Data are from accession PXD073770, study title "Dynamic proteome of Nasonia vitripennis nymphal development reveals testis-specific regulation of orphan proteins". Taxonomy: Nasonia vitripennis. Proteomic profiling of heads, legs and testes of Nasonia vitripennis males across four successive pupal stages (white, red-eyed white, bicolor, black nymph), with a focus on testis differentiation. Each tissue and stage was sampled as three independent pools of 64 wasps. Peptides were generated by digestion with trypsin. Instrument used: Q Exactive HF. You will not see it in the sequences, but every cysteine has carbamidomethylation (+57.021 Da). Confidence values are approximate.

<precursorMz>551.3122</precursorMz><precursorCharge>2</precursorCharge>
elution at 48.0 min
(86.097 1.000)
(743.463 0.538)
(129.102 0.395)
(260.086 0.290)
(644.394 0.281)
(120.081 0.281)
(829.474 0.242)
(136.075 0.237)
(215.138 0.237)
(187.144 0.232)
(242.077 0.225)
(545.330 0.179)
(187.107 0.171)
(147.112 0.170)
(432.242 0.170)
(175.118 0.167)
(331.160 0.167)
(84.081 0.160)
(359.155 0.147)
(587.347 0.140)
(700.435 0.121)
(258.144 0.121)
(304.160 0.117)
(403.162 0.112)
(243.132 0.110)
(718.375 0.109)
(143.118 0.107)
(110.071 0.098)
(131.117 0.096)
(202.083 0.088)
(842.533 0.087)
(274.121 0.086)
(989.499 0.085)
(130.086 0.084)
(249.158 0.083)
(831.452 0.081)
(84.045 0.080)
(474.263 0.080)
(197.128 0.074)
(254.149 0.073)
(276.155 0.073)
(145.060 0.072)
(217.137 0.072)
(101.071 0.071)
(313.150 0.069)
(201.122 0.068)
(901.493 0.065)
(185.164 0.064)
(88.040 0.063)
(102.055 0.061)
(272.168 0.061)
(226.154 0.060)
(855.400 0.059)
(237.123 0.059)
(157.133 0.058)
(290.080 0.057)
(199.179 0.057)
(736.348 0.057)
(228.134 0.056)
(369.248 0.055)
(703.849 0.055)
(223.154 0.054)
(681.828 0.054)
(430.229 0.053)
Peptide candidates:
1. GSDVVVLGVEK, secure
Modifications: none
Elemental formula: C48H84N12O17
Calculated mass: 1100.6077 Da
Error: +1.9 ppm
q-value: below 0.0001
Organism: Nasonia vitripennis
Measured neutral mass: 1100.610 Da
Order not shown by the fragments: G1-S2, G8-V9
Peaks accounted for:
(86.097 1.000) (imm. L/I)
(743.463 0.538) (y7)
(129.102 0.395) (y1-H2O)
(260.086 0.290) (b3)
(644.394 0.281) (y6)
(120.081 0.281) (?)
(829.474 0.242) (?)
(136.075 0.237) (?)
(215.138 0.237) (?)
(187.144 0.232) (?)
(242.077 0.225) (b3-H2O)
(545.330 0.179) (y5)
(187.107 0.171) (?)
(147.112 0.170) (y1)
(432.242 0.170) (y4)
(175.118 0.167) (?)
(331.160 0.167) (a4)
(84.081 0.160) (imm. K-NH3)
(359.155 0.147) (b4)
(587.347 0.140) (?)
(700.435 0.121) (?)
(258.144 0.121) (y2-H2O)
(304.160 0.117) (?)
(403.162 0.112) (?)
(243.132 0.110) (?)
(718.375 0.109) (?)
(143.118 0.107) (?)
(110.071 0.098) (?)
(131.117 0.096) (?)
(202.083 0.088) (?)
(842.533 0.087) (y8)
(274.121 0.086) (?)
(989.499 0.085) (?)
(130.086 0.084) (y1-NH3)
(249.158 0.083) (?)
(831.452 0.081) (?)
(84.045 0.080) (imm. E-H2O)
(474.263 0.080) (?)
(197.128 0.074) (?)
(254.149 0.073) (?)
(276.155 0.073) (y2)
(145.060 0.072) (b2)
(217.137 0.072) (?)
(101.071 0.071) (?)
(313.150 0.069) (?)
(201.122 0.068) (?)
(901.493 0.065) (?)
(185.164 0.064) (?)
(88.040 0.063) (imm. D)
(102.055 0.061) (imm. E)
(272.168 0.061) (?)
(226.154 0.060) (?)
(855.400 0.059) (?)
(237.123 0.059) (?)
(157.133 0.058) (?)
(290.080 0.057) (?)
(199.179 0.057) (?)
(736.348 0.057) (?)
(228.134 0.056) (?)
(369.248 0.055) (internal VVLG)
(703.849 0.055) (?)
(223.154 0.054) (?)
(681.828 0.054) (?)
(430.229 0.053) (?)
Probable second peptide in the scan: ICELLTTPR, 2+, precursor 551.80. Ions: y1 175.118, y2 272.168, b2 274.121, b3 403.162, y4 474.263, y5 587.347, y6 700.435, y7 829.474, y8 989.499